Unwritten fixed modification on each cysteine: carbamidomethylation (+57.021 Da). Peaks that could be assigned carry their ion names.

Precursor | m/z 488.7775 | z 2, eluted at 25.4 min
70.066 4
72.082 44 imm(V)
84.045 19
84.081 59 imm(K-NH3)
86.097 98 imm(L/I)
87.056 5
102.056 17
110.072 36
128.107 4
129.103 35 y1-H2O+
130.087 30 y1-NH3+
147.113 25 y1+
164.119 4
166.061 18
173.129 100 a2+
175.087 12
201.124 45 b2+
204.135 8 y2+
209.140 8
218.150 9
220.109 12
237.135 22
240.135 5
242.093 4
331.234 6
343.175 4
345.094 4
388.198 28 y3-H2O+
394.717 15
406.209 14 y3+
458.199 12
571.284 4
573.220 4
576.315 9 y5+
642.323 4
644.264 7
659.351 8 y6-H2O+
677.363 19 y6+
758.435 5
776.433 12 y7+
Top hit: SLVTGLW(+15.99)GK, good
Molecular formula: C45H73N11O13
Bonds covered: 6 of 8
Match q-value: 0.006
Observed mass: 975.540 Da

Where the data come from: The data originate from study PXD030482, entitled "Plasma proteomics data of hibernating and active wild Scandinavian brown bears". The material is from Ursus arctos arctos. Experimental condition: material: blood plasma (EDTA); extract: 50K MWCO filter permeate. Protease used: trypsin. Fragmentation: HCD; instrument: Q Exactive HF.